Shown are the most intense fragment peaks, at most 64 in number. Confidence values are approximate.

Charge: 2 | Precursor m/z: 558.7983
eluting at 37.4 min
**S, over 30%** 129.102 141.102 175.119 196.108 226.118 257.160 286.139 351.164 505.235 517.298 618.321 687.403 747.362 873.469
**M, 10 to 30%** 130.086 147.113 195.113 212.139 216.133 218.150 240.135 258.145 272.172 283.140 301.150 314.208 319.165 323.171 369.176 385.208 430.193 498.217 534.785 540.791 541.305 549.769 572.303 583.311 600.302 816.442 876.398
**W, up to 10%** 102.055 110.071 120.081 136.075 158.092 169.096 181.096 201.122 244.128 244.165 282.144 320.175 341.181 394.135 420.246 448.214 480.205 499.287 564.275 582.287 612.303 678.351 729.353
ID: [+27.9949]-SKGEGIPTTAK 85%
Mods: formylation on the N-terminus; Elemental formula: C47H81N13O18; Mass error: -0.2 ppm; Cleavages seen: 7 of 10; Source protein: Voltage-dependent L-type calcium channel subunit alpha-1S (Cacna1s, Q02789); Residues: 709-719; Species: Mus musculus; Observed mass: 1115.582 Da
Annotation:
- 102.055: immonium E
- 129.102: y(1)-H2O+
- 130.086: y(1)-NH3+
- 147.113: y(1)+
- 201.122: y(2)-NH3+
- 216.133: a(2)+
- 218.150: y(2)+
- 226.118: b(2)-H2O+
- 244.128: b(2)+
- 283.140: b(3)-H2O+
- 301.150: b(3)+
- 420.246: y(4)+
- 430.193: b(4)+
- 499.287: y(5)-H2O+
- 517.298: y(5)+
- 572.303: a(6)+
- 582.287: b(6)-H2O+
- 600.302: b(6)+
- 687.403: y(7)+
- 816.442: y(8)+
- 873.469: y(9)+

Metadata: Taxonomy: Mus musculus. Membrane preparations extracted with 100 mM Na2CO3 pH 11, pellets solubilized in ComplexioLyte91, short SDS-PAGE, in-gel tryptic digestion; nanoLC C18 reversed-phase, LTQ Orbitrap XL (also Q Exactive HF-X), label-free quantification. The sample: genotype: wild type; material: skeletal muscle; extract: integral membrane fraction (carbonate-extracted); time: adult. The enzyme used for digestion was trypsin.